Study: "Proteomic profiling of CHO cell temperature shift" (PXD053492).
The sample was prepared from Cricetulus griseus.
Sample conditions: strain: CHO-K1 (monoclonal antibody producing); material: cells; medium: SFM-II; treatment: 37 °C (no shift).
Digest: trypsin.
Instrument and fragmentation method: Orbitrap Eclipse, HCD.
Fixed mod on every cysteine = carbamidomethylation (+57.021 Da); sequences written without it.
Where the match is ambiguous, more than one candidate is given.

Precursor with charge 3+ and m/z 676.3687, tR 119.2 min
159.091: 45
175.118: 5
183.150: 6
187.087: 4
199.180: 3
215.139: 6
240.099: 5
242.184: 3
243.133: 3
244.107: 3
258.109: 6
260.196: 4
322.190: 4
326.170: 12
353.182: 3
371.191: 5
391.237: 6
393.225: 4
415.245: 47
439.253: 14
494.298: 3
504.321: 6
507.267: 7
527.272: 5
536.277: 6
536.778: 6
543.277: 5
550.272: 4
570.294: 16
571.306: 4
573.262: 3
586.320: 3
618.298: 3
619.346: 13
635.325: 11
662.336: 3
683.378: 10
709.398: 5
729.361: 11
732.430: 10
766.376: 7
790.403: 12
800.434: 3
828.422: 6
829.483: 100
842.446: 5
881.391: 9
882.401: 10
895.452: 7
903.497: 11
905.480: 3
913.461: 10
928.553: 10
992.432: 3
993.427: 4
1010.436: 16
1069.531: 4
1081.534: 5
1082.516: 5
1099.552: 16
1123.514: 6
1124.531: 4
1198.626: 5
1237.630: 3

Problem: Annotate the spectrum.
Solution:
* 260.20 = y2
* 391.24 = y3
* 504.32 = y4
* 619.35 = y5
* 732.43 = y6
* 829.48 = y7
* 415.25 = y7^2
* 928.55 = y8
* 258.11 = b2
* 371.19 = b3
* 913.46 = b8
* 1099.55 = b9
* 550.27 = b9^2
* 240.10 = b2-H2O
* 353.18 = b3-H2O
* 895.45 = b8-H2O
* 1081.53 = b9-H2O
* 1082.52 = b9-NH3
* 244.11 = GW internal
* 326.17 = PLD internal
* 439.25 = PLDI internal
* 570.29 = PLDIM internal
* 683.38 = PLDIMI internal
* 159.09 = imm W

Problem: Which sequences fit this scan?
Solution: EQIKLDEGWVPLDIMIK
Posterior probability: 99%
Probable second peptide in the scan: IKADYAQLLEDMQNAFR (3+, m/z 676.00): y1 175.12, b2 242.18, y3 393.23, y4 507.27, y5 635.33, b7 790.40, y7 881.39, b8 903.50, y8 1010.44, y9 1123.51